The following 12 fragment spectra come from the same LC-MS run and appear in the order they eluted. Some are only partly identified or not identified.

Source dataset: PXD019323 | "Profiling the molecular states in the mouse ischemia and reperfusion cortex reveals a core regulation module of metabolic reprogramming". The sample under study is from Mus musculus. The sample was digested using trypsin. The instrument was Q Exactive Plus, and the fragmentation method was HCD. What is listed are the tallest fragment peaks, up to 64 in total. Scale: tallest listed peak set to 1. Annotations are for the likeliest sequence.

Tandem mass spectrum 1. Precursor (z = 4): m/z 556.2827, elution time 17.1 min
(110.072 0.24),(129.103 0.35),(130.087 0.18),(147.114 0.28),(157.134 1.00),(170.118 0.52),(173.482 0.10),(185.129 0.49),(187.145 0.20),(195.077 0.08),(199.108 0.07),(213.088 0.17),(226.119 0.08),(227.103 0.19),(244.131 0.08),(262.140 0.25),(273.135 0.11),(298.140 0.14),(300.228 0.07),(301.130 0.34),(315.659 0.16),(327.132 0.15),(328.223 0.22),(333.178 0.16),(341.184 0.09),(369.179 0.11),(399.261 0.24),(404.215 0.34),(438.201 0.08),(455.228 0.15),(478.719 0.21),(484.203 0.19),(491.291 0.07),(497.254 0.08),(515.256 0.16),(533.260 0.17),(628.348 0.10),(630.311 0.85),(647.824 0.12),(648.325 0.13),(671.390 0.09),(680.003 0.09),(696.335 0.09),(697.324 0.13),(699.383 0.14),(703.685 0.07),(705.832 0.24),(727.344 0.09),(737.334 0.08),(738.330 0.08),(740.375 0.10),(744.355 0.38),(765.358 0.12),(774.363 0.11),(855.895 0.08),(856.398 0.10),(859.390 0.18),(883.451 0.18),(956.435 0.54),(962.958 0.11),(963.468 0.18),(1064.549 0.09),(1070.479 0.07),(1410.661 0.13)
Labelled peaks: [(147.114, "y1 +K"), (262.140, "y2 +D"), (333.178, "y3 +A"), (404.215, "y4 +A"), (533.260, "y5 +E"), (630.311, "y6 +P"), (315.659, "y6++"), (744.355, "y7 +N"), (859.390, "y8 +D"), (956.435, "y9 +P"), (478.719, "y9++"), (1070.479, "y10 +N"), (1410.661, "y13 +PDK"), (705.832, "y13++"), (774.363, "y14++ +H"), (855.895, "y15++ +Y"), (962.958, "y16++ +K(hib)"), (680.003, "y17+++ +L"), (703.685, "y18+++ +A"), (185.129, "b2 +LA"), (129.103, "y1-H2O"), (130.087, "y1-NH3"), (244.131, "y2-H2O"), (697.324, "y13-NH3++"), (765.358, "y14-H2O++"), (157.134, "a2"), (199.108, "int(PE-CO)"), (213.088, "int(PD)"), (227.103, "int(PE)"), (273.135, "int(YH-CO)"), (298.140, "int(PEA)"), (300.228, "int(LK(hib)-CO)"), (301.130, "int(YH)"), (327.132, "int(NPD)"), (328.223, "int(LK(hib))"), (341.184, "int(PDK)"), (369.179, "int(PEAA)"), (399.261, "int(ALK(hib))"), (455.228, "int(PDKN)"), (484.203, "int(PEAAD)"), (491.291, "int(LK(hib)Y)"), (628.348, "int(LK(hib)YH)"), (110.072, "H immonium"), (856.398, "y15++ 13C")]
Assignment: LALK(hib)YHPDKNPDNPEAADK (0.90)
Protein: DnaJ homolog subfamily C member 5 (Dnajc5, P60904)

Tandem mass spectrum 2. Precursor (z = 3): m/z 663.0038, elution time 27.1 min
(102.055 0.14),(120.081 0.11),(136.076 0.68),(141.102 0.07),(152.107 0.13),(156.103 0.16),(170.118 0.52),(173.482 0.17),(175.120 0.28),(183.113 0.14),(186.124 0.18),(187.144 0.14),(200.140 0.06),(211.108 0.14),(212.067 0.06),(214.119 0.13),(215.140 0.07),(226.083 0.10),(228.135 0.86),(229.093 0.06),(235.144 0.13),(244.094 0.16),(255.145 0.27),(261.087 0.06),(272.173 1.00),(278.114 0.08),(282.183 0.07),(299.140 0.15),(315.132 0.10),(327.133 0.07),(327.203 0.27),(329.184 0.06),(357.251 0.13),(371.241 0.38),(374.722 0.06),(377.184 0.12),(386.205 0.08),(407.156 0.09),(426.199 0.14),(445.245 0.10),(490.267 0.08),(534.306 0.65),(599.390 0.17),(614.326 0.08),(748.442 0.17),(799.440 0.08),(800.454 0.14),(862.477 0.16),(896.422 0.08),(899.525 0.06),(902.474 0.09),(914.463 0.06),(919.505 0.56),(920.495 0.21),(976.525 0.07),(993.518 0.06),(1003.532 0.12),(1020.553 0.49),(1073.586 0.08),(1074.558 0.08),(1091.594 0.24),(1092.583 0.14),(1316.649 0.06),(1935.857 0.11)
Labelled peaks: [(175.120, "y1 +R"), (272.173, "y2 +P"), (371.241, "y3 +V"), (186.124, "y3++"), (534.306, "y4 +Y"), (748.442, "y5 +K(hib)"), (374.722, "y5++"), (862.477, "y6 +N"), (919.505, "y7 +G"), (1020.553, "y8 +T"), (1091.594, "y9 +A"), (228.135, "b2 +IN"), (327.203, "b3 +V"), (490.267, "b4 +Y"), (896.422, "b7 +YNE"), (255.145, "y2-NH3"), (902.474, "y7-NH3"), (1003.532, "y8-NH3"), (1073.586, "y9-H2O"), (1074.558, "y9-NH3"), (1316.649, "y11-H2O"), (211.108, "b2-NH3"), (200.140, "a2"), (214.119, "int(NV)"), (226.083, "int(NE-H2O)"), (244.094, "int(NE)"), (278.114, "int(YN)"), (299.140, "int(YY-CO)"), (315.132, "int(NEA)"), (327.133, "int(YY)"), (329.184, "int(NK(hib))"), (377.184, "int(NVY)"), (386.205, "int(GNK(hib))"), (407.156, "int(YNE)"), (102.055, "E immonium"), (136.076, "Y immonium")]
Assignment: INVYYNEATGNK(hib)YVPR (0.90)
Protein: Tubulin beta-2B chain (Tubb2b, Q9CWF2)

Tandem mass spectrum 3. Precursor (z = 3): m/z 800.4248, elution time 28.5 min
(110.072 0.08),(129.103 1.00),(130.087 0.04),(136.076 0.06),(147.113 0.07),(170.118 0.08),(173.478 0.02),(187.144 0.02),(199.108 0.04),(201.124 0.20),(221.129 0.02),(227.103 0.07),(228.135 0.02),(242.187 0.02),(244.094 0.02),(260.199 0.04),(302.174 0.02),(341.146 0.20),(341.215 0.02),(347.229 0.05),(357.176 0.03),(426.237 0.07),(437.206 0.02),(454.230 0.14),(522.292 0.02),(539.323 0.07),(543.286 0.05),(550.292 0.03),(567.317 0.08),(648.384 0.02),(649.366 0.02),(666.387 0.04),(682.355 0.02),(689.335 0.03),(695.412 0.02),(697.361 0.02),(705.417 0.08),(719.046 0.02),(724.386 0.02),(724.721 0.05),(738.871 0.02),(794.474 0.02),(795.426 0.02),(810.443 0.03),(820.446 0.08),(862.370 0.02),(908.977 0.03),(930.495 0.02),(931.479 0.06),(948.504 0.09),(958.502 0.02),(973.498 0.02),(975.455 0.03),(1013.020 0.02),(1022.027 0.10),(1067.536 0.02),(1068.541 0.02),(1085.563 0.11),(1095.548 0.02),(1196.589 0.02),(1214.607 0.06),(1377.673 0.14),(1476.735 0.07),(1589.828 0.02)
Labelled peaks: [(147.113, "y1 +K"), (260.199, "y2 +L"), (347.229, "y3 +S"), (705.417, "y6 +GSK(hib)"), (820.446, "y7 +D"), (948.504, "y8 +Q"), (1085.563, "y9 +H"), (543.286, "y9++"), (1214.607, "y10 +E"), (1377.673, "y11 +Y"), (689.335, "y11++"), (1476.735, "y12 +V"), (738.871, "y12++"), (1589.828, "y13 +L"), (795.426, "y13++"), (908.977, "y15++ +NL"), (973.498, "y16++ +E"), (1022.027, "y17++ +P"), (724.386, "y18+++ +K"), (697.361, "b6"), (810.443, "b7 +L"), (129.103, "y1-H2O"), (130.087, "y1-NH3"), (242.187, "y2-H2O"), (930.495, "y8-H2O"), (931.479, "y8-NH3"), (1068.541, "y9-NH3"), (1196.589, "y10-H2O"), (1013.020, "y17-H2O++"), (201.124, "a2"), (199.108, "int(PE-CO)"), (227.103, "int(PE)"), (228.135, "int(NL)"), (244.094, "int(EN)"), (302.174, "int(SK(hib))"), (341.146, "int(PEN)"), (357.176, "int(ENL)"), (454.230, "int(PENL)"), (567.317, "int(PENLL)"), (666.387, "int(PENLLV)"), (110.072, "H immonium"), (136.076, "Y immonium"), (724.721, "y18+++ 13C")]
Assignment: DIKPENLLVYEHQDGSK(hib)SLK (0.85)
Protein: Serine/threonine-protein kinase DCLK1 (Dclk1, Q9JLM8)

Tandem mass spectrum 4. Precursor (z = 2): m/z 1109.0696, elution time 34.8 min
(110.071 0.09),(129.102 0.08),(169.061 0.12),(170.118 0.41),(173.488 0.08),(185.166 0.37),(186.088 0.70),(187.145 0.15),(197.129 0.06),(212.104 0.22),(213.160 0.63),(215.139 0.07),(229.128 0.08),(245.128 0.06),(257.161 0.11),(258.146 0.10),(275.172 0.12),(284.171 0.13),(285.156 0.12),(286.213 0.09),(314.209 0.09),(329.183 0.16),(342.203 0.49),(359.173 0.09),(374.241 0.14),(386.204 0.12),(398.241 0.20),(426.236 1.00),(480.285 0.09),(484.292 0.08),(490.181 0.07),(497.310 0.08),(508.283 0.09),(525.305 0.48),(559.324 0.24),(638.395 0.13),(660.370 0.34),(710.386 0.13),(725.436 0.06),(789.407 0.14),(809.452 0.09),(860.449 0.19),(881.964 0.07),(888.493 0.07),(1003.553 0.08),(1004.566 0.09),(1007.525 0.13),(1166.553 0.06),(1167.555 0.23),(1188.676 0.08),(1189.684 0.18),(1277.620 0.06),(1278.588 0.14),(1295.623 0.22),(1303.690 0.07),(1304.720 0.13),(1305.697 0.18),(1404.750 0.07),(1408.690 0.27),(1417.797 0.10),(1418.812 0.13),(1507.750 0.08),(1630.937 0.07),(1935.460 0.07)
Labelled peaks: [(275.172, "y2 +QK"), (374.241, "y3 +V"), (559.324, "y5 +GQ"), (660.370, "y6 +T"), (789.407, "y7 +E"), (860.449, "y8 +A"), (1007.525, "y9 +F"), (1167.555, "y10 +C(cam)"), (1295.623, "y11 +Q"), (1408.690, "y12 +I"), (1507.750, "y13 +V"), (186.088, "b2 +AN"), (285.156, "b3 +V"), (710.386, "b6 +PNK(hib)"), (809.452, "b7 +V"), (129.102, "y1-H2O"), (258.146, "y2-NH3"), (484.292, "y4-H2O"), (1278.588, "y11-NH3"), (169.061, "b2-NH3"), (257.161, "a3"), (386.204, "int(TGQV)"), (426.236, "int(PNK(hib))"), (525.305, "int(VPNK(hib))")]
Assignment: ANVPNK(hib)VIQC(cam)FAETGQVQK (0.90)

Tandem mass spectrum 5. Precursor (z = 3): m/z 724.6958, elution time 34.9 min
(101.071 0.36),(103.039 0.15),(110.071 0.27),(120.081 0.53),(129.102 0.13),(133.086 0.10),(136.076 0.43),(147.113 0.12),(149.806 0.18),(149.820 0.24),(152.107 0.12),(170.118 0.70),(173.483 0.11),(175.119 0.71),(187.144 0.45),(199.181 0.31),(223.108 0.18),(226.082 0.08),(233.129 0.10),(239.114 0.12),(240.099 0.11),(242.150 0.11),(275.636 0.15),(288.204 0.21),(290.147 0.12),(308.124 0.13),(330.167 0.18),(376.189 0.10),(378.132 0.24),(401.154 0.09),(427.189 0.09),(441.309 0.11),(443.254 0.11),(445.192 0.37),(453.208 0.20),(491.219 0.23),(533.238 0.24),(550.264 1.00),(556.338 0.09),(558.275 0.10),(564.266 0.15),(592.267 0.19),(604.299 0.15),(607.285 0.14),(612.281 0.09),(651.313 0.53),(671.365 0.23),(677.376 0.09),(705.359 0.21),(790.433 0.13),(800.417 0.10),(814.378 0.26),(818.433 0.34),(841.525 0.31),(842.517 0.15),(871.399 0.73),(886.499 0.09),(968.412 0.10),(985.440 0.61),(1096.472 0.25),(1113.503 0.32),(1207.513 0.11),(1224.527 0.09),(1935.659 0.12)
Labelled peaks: [(175.119, "y1 +R"), (290.147, "y2 +D"), (453.208, "y3 +Y"), (550.264, "y4 +P"), (275.636, "y4++"), (651.313, "y5 +T"), (814.378, "y6 +Y"), (871.399, "y7 +G"), (985.440, "y8 +N"), (1113.503, "y9 +Q"), (441.309, "b3 +LIK(hib)"), (556.338, "b4 +D"), (671.365, "b5 +D"), (818.433, "b6 +F"), (533.238, "y4-NH3"), (968.412, "y8-NH3"), (1096.472, "y9-NH3"), (1224.527, "y10-NH3"), (612.281, "y10-H2O++"), (800.417, "b6-H2O"), (199.181, "a2"), (242.150, "int(LQ)"), (330.167, "int(K(hib)D)"), (376.189, "int(DFL)"), (378.132, "int(DDF)"), (443.254, "int(IK(hib)D)"), (445.192, "int(K(hib)DD)"), (491.219, "int(DDFL)"), (592.267, "int(K(hib)DDF)"), (101.071, "Q immonium"), (120.081, "F immonium"), (136.076, "Y immonium")]
Assignment: LIK(hib)DDFLQQNGYTPYDR (0.90)
Protein: V-type proton ATPase catalytic subunit A (Atp6v1a, P50516)

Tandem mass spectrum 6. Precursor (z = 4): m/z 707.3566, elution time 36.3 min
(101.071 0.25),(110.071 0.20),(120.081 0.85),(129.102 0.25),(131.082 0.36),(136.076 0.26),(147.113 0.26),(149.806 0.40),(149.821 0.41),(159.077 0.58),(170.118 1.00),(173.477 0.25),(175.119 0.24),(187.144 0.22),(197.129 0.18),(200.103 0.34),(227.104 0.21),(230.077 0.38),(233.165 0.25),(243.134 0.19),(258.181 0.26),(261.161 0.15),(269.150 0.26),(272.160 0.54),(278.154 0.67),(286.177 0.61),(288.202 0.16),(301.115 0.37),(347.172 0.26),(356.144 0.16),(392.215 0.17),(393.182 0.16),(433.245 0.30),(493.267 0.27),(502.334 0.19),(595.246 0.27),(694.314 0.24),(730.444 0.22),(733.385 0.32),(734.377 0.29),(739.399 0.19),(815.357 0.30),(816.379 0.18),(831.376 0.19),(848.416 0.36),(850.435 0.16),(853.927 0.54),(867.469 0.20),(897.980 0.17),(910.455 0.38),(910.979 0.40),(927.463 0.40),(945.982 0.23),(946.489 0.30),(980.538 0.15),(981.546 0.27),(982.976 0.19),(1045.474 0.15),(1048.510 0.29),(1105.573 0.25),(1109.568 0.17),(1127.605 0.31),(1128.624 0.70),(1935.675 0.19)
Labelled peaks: [(147.113, "y1 +K"), (278.154, "y2 +M"), (393.182, "y3 +D"), (595.246, "y5 +SD"), (694.314, "y6 +V"), (831.376, "y7 +H"), (734.377, "y12++"), (927.463, "y16++"), (1048.510, "y18++ +NQ"), (159.077, "b2 +SA"), (272.160, "b3 +L"), (850.435, "b23+++"), (129.102, "y1-H2O"), (982.976, "y17-NH3++"), (131.082, "a2"), (347.172, "int(FAQ)"), (101.071, "Q immonium"), (110.071, "H immonium"), (120.081, "F immonium")]
Assignment: SALFAQINQGESITHALK(hib)HVSDDMK (0.35)

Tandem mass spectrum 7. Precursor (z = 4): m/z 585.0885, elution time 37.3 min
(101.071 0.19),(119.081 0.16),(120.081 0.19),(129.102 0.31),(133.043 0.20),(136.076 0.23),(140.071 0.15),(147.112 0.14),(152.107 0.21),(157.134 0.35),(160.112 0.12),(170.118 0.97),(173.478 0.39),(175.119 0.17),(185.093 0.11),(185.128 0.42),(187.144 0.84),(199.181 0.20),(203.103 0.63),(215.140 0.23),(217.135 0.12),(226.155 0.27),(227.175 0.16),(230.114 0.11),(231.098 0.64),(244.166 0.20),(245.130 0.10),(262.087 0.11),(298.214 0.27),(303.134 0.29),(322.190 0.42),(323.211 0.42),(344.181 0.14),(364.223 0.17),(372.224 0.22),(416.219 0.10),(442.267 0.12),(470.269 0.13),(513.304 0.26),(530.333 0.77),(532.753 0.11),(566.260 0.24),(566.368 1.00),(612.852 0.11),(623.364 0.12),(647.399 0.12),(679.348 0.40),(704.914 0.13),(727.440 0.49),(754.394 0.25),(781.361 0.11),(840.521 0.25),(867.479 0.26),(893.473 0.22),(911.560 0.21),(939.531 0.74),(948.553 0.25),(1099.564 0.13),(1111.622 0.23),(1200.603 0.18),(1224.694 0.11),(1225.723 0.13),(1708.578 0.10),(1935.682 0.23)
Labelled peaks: [(147.112, "y1 +K"), (244.166, "y2 +P"), (566.368, "y5 +PPK"), (939.531, "y8 +PFE"), (470.269, "y8++"), (1099.564, "y9 +C(cam)"), (1200.603, "y10 +T"), (442.267, "b4"), (513.304, "b5 +A"), (727.440, "b6 +K(hib)"), (364.223, "b6++"), (840.521, "b7 +I"), (911.560, "b8 +A"), (129.102, "y1-H2O"), (226.155, "y2-H2O"), (298.214, "int(IAI)"), (323.211, "int(PPK)"), (120.081, "F immonium"), (133.043, "C(cam) immonium")]
Assignment: KVVDAK(hib)IAILTC(cam)PFEPPKPK (0.90)
Protein: T-complex protein 1 subunit epsilon (Cct5, P80316)

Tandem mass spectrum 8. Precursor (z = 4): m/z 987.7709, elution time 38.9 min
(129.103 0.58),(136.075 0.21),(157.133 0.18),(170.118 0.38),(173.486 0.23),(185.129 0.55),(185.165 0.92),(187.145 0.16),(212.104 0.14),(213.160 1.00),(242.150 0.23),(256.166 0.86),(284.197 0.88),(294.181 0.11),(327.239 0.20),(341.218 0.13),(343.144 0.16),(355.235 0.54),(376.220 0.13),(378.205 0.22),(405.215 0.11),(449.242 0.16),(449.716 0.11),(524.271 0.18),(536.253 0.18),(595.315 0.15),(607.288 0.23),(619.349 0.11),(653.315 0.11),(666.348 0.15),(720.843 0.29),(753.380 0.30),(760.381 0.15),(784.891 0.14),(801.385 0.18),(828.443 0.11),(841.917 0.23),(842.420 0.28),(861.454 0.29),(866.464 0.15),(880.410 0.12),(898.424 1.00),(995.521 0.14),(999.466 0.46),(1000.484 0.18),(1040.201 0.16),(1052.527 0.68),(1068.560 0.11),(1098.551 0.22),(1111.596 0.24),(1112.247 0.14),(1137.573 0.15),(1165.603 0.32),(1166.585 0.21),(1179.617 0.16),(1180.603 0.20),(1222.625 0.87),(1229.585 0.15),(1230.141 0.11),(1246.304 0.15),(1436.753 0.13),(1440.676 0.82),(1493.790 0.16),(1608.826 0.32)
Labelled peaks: [(376.220, "y3 +TQK"), (536.253, "y4 +C(cam)"), (607.288, "y5 +A"), (898.424, "y8 +PGH"), (449.716, "y8++"), (999.466, "y9 +T"), (1098.551, "y10 +V"), (1229.585, "y11 +M"), (1440.676, "y13 +PN"), (720.843, "y13++"), (1165.603, "y30+++"), (213.160, "b2 +VL"), (284.197, "b3 +A"), (355.235, "b4 +A"), (129.103, "y1-H2O"), (880.410, "y8-H2O"), (185.165, "a2"), (327.239, "a4"), (157.133, "int(LA-CO)"), (185.129, "int(LA)"), (212.104, "int(PN)"), (242.150, "int(AAV)"), (256.166, "int(LAA)"), (343.144, "int(PNM)"), (405.215, "int(AAVY)"), (136.075, "Y immonium")]
Assignment: VLAAVYKALSDH(ox)HVYLEGTLLK(but)PNMVTPGHAC(cam)TQK (0.15); alternatively VLAAVYKALSDHH(ox)VYLEGTLLK(but)PNMVTPGHAC(cam)TQK (0.15)
Too few site-determining ions to place the modification firmly.

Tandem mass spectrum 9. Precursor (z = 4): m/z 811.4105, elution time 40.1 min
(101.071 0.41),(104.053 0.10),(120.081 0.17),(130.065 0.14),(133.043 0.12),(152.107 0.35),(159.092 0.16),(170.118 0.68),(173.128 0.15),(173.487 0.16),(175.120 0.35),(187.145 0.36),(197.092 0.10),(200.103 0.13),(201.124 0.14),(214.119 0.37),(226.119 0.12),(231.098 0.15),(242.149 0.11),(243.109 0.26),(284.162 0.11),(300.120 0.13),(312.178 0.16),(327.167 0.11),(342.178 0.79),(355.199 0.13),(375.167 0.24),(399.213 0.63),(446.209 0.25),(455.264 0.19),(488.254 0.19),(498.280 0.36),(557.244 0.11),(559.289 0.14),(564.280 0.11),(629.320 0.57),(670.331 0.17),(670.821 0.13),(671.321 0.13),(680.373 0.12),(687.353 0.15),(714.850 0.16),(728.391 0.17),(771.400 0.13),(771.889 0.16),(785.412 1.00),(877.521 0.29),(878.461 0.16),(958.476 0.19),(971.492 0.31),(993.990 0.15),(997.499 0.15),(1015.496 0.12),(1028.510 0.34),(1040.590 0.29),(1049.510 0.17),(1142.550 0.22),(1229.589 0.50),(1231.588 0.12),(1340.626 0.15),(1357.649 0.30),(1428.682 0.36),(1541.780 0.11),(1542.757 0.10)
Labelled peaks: [(175.120, "y1 +R"), (312.178, "y2 +H"), (399.213, "y3 +S"), (498.280, "y4 +V"), (629.320, "y5 +M"), (728.391, "y6 +V"), (785.412, "y7 +G"), (971.492, "y8 +W"), (1028.510, "y9 +G"), (1142.550, "y10 +N"), (1229.589, "y11 +S"), (1357.649, "y12 +Q"), (1428.682, "y13 +A"), (714.850, "y13++"), (1541.780, "y14 +L"), (771.400, "y14++"), (878.461, "y15++ +K(hib)"), (958.476, "y16++ +C(cam)"), (993.990, "y17++ +A"), (214.119, "b2 +VN"), (342.178, "b3 +Q"), (455.264, "b4 +I"), (1015.496, "b10"), (1340.626, "y12-NH3"), (670.331, "y12-H2O++"), (670.821, "y12-NH3++"), (1049.510, "y18-NH3++"), (197.092, "b2-NH3"), (680.373, "b7-H2O"), (997.499, "b10-H2O"), (173.128, "int(VT-CO)"), (200.103, "int(QA)"), (201.124, "int(VT)"), (231.098, "int(TE)"), (242.149, "int(QI)"), (243.109, "int(NQ)"), (446.209, "int(AC(cam)K(hib))"), (488.254, "int(C(cam)K(hib)L)"), (101.071, "Q immonium"), (104.053, "M immonium"), (133.043, "C(cam) immonium"), (159.092, "W immonium"), (671.321, "y12-NH3++ 13C")]
Assignment: VNQIGSVTESLQAC(cam)K(hib)LAQSNGWGVMVSHR (0.60); alternatively VNQIGSVTESIQAC(cam)K(hib)LAQSNGWGVMVSHR (0.30)
The I/L forms fit the peaks equally well.

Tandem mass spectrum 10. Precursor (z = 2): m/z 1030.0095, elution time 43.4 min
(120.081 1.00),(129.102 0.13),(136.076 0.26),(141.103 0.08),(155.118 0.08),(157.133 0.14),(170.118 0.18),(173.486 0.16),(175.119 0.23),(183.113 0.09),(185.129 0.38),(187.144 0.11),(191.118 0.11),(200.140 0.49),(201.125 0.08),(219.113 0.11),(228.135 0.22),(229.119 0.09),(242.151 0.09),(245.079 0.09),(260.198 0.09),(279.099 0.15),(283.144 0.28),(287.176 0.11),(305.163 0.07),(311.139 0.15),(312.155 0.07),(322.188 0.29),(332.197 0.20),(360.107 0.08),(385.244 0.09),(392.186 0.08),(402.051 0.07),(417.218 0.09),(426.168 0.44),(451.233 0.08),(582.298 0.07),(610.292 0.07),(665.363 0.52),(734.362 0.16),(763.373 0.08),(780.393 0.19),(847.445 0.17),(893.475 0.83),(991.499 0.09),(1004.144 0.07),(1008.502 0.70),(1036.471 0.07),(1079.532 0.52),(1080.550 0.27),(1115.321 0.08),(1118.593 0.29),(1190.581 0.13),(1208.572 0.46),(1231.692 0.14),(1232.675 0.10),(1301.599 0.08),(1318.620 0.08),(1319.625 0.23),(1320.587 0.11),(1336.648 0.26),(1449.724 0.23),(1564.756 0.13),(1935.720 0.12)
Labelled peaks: [(175.119, "y1 +R"), (322.188, "y2 +F"), (451.233, "y3 +E"), (665.363, "y4 +K(hib)"), (780.393, "y5 +D"), (893.475, "y6 +L"), (1008.502, "y7 +D"), (1079.532, "y8 +A"), (1208.572, "y9 +E"), (1336.648, "y10 +Q"), (1449.724, "y11 +L"), (1564.756, "y12 +D"), (185.129, "b2 +LA"), (332.197, "b3 +F"), (610.292, "b5 +YD"), (305.163, "y2-NH3"), (763.373, "y5-NH3"), (1190.581, "y9-H2O"), (1318.620, "y10-H2O"), (1319.625, "y10-NH3"), (157.133, "a2"), (582.298, "a5"), (191.118, "int(AF-CO)"), (201.125, "int(DL-CO)"), (219.113, "int(AF)"), (229.119, "int(DL)"), (242.151, "int(LQ)"), (279.099, "int(YD)"), (283.144, "int(FY-CO)"), (311.139, "int(FY)"), (392.186, "int(YDL)"), (426.168, "int(FYD)"), (120.081, "F immonium"), (136.076, "Y immonium")]
Assignment: LAFYDLQEADLDK(hib)EFR (0.90)
Protein: 2-oxoglutarate dehydrogenase-like, mitochondrial (Ogdhl, B2RXT3)

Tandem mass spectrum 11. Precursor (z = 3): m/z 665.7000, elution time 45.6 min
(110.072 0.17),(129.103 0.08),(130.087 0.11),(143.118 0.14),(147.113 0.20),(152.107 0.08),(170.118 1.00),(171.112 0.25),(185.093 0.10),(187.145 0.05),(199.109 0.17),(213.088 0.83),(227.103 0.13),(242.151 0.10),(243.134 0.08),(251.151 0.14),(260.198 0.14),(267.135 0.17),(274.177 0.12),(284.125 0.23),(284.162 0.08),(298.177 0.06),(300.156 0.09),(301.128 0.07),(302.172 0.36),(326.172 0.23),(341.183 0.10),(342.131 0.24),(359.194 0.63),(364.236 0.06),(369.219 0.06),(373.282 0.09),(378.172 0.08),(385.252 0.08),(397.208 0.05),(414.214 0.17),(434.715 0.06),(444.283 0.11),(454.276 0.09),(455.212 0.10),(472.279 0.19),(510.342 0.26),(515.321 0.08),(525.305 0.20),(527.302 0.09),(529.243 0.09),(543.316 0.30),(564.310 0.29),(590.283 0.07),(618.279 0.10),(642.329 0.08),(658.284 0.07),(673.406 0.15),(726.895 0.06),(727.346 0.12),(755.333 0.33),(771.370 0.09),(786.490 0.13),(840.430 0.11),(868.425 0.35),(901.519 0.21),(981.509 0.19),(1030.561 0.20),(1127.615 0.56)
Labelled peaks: [(147.113, "y1 +K"), (260.198, "y2 +I"), (373.282, "y3 +L"), (187.145, "y3++"), (510.342, "y4 +H"), (673.406, "y5 +Y"), (786.490, "y6 +L"), (901.519, "y7 +D"), (1030.561, "y8 +E"), (1127.615, "y9 +P"), (564.310, "y9++"), (726.895, "y12++ +PDL"), (302.172, "b2 +SK(hib)"), (359.194, "b3 +G"), (472.279, "b4 +L"), (543.316, "b5 +A"), (129.103, "y1-H2O"), (130.087, "y1-NH3"), (284.162, "b2-H2O"), (341.183, "b3-H2O"), (525.305, "b5-H2O"), (274.177, "a2"), (444.283, "a4"), (515.321, "a5"), (143.118, "int(GL-CO)"), (171.112, "int(GL)"), (185.093, "int(PD-CO)"), (199.109, "int(PE-CO)"), (213.088, "int(PD)"), (227.103, "int(PE)"), (242.151, "int(GLA)"), (251.151, "int(HL)"), (284.125, "int(APD)"), (326.172, "int(PDL)"), (342.131, "int(PED)"), (364.236, "int(HLI)"), (397.208, "int(LAPD)"), (414.214, "int(LYH)"), (455.212, "int(DLPE)"), (527.302, "int(LYHL)"), (529.243, "int(DLYH)"), (618.279, "int(PEDLY)"), (110.072, "H immonium")]
Assignment: SK(hib)GLAPDLPEDLYHLIK (0.90)
Protein: Small ribosomal subunit protein uS15 (Rps13, P62301)

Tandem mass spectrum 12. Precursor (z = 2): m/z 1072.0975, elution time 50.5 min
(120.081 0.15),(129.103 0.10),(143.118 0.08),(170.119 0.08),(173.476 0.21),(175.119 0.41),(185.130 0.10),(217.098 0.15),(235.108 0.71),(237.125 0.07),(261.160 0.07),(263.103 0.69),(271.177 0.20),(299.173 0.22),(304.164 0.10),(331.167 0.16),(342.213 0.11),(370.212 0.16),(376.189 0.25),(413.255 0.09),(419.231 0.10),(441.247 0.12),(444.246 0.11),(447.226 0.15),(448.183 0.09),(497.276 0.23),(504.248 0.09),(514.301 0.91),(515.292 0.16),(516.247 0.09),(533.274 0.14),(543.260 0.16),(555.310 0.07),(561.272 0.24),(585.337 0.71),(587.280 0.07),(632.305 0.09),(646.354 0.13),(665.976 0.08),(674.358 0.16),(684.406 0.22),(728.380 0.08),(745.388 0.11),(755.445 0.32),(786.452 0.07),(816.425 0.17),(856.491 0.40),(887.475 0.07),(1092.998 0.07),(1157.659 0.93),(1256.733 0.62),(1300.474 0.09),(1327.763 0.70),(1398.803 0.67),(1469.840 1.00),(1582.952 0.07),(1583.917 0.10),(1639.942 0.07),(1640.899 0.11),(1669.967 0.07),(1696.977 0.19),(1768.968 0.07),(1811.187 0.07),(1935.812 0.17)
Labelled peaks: [(175.119, "y1 +R"), (304.164, "y2 +E"), (514.301, "y4 +PI"), (585.337, "y5 +A"), (684.406, "y6 +V"), (755.445, "y7 +A"), (856.491, "y8 +T"), (1157.659, "y10 +SK(hib)"), (1256.733, "y11 +V"), (1327.763, "y12 +A"), (1398.803, "y13 +A"), (1469.840, "y14 +A"), (1639.942, "y16 +GI"), (1696.977, "y17 +G"), (263.103, "b2 +DF"), (376.189, "b3 +L"), (447.226, "b4 +A"), (504.248, "b5 +G"), (561.272, "b6 +G"), (674.358, "b7 +I"), (745.388, "b8 +A"), (816.425, "b9 +A"), (887.475, "b10 +A"), (497.276, "y4-NH3"), (543.260, "b6-H2O"), (235.108, "a2"), (419.231, "a4"), (533.274, "a6"), (185.130, "int(LA)"), (261.160, "int(FL)"), (299.173, "int(LAGG)"), (120.081, "F immonium")]
Assignment: DFLAGGIAAAVSK(hib)TAVAPIER (0.90)
Protein: ADP/ATP translocase 1 (Slc25a4, P48962)